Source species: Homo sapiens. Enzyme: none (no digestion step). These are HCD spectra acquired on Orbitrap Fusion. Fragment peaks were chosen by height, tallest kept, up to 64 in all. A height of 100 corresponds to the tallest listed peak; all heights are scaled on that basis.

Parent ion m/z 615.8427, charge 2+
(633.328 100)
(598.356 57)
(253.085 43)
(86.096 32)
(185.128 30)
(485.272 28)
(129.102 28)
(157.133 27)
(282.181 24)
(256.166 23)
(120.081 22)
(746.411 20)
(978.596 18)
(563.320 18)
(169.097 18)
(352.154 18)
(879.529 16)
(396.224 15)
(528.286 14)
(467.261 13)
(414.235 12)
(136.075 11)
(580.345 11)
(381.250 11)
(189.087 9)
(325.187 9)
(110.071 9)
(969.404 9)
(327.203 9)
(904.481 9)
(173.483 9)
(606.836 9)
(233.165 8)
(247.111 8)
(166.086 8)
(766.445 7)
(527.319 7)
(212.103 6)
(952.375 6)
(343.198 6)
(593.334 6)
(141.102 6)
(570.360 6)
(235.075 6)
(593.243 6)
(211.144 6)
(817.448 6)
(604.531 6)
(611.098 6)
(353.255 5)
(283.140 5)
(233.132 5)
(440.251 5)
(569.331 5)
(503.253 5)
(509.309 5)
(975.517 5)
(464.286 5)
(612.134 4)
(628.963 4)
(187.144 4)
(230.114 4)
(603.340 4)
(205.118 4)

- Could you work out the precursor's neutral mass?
  1229.671 Da, i.e. (m/z − 1.00728) × 2.

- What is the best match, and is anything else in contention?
  ALAASALPALVM[Oxidation]S
Chance of being right: 99%

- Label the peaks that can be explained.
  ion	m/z
Imm-L/I	86.096
internal-PA-CO	141.102
a2	157.133
internal-PA	169.097
b2	185.128
y2-CH4SO	189.087
internal-LP	211.144
internal-AAS-H2O	212.103
internal-AAS	230.114
y2-H2O	235.075
internal-VM[Oxidation]	247.111
y2	253.085
b3	256.166
internal-ALP	282.181
b4	327.203
internal-LAAS	343.198
y3	352.154
internal-PALV	381.250
b5-H2O	396.224
b5	414.235
b6-H2O	467.261
b6	485.272
internal-PALVM[Oxidation]	528.286
y6-CH4SO	569.331
a7	570.360
b7-H2O	580.345
b7	598.356
p-H2O(2+)	606.836
y6	633.328
y7	746.411
b9	766.445
y8	817.448
b10	879.529
y9	904.481
y10	975.517
b11	978.596

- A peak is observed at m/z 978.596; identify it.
  m/z 978.596 represents b11, namely the first 11 residues (ALAASALPALV), charge 1+.